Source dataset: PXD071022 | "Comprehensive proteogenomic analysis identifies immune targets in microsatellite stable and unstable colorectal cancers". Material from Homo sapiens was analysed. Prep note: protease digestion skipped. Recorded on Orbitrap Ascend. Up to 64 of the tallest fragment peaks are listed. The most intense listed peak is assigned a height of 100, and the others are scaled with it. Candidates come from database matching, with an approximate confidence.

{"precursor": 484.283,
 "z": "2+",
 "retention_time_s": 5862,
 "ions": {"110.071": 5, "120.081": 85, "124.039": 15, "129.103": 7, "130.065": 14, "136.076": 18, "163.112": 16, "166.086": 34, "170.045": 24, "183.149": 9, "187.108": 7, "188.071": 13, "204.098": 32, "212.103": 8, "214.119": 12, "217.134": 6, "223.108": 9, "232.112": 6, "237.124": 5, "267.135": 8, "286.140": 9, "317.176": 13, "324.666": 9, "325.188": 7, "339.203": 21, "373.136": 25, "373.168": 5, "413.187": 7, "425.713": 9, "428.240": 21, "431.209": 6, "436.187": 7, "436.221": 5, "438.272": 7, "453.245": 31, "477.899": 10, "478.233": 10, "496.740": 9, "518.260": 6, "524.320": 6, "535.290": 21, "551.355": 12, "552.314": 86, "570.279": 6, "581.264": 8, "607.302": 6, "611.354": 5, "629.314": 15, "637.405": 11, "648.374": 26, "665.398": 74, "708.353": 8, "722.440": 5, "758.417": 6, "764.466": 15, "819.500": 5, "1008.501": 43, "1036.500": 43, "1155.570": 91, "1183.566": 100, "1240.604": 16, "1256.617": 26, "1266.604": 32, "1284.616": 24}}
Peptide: NPLQVLVNA
Match probability: 99%
Modified residues: none; Elemental formula: C43H74N12O13; Theoretical neutral mass: 966.5498 Da; Bond coverage: 6 of 8; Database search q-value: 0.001; Precursor neutral mass: 966.551 Da; Stretches of unproven order: N1-P2, N8-A9
Peak identities:
| m/z | ion |
|---|---|
| 204.10 | y2 |
| 212.10 | b2 |
| 325.19 | b3 |
| 453.25 | b4 |
| 552.31 | b5 |
| 665.40 | b6 |
| 764.47 | b7 |
| 286.14 | y3-NH3 |
| 436.22 | b4-NH3 |
| 535.29 | b5-NH3 |
| 648.37 | b6-NH3 |
| 524.32 | a5 |
| 637.41 | a6 |
| 339.20 | int PLQ |
| 438.27 | int PLQV |
| 551.36 | int PLQVL |